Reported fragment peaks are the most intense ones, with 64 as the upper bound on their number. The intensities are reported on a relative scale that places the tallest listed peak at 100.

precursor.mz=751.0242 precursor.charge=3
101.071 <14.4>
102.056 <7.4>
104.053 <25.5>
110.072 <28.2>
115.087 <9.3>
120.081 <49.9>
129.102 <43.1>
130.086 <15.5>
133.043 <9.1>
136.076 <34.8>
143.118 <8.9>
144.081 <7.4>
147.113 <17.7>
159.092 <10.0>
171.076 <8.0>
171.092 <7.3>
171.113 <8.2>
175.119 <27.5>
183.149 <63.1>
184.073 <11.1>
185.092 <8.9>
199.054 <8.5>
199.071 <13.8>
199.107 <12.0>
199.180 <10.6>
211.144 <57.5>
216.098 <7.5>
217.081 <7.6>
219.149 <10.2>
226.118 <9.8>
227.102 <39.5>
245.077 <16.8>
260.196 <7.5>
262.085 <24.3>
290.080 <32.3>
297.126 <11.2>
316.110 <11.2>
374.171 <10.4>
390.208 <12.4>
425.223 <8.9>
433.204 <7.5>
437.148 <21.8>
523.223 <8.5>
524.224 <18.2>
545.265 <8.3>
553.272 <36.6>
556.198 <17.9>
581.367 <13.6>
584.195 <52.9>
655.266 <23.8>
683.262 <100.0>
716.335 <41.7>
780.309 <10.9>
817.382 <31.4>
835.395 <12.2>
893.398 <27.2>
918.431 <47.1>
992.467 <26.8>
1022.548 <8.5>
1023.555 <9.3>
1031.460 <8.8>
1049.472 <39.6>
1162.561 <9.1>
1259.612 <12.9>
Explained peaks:
  683.26 b6+
  183.15 internal PI-CO
  211.14 internal PI
  584.20 b5+
  918.43 y7+
  716.34 y5+
  1049.47 y8+
  553.27 y4+
  136.08 Y immonium
  817.38 y6+
  110.07 H immonium
  175.12 y1+
  893.40 b8+
  992.47 b9+
  104.05 M immonium
  655.27 a6+
  556.20 a5+
  245.08 internal DE
  101.07 Q immonium
  1259.61 y10+
  390.21 y3+
  780.31 b7+
  1162.56 y9+
  1031.46 y8-H2O+
  545.27 b10++
  217.08 internal DE-CO
  216.10 internal SQ
  102.06 E immonium
Sequence: SDDEHVPIVPLMTTYYSQR, 99%
PTMs: none
Molecular formula: C99H151N25O33S
Theoretical neutral mass: 2250.0627 Da
Precursor error: -5.3 ppm
Intensity explained: 60%
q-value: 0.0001
Residues whose order the peaks leave open: S1-H5, S17-Q18

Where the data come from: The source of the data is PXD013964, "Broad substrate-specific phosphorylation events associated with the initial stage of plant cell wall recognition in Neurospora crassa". Sample from Neurospora crassa. Recorded for this sample: strain: FGSC 2489; genotype: wild type; medium: Vogel's salts, pre-grown on 2% sucrose; treatment: glucomannodextrins; dose: 2 mM; time: 2 minute. Protein cleavage by trypsin. For these measurements the instrument was Q Exactive.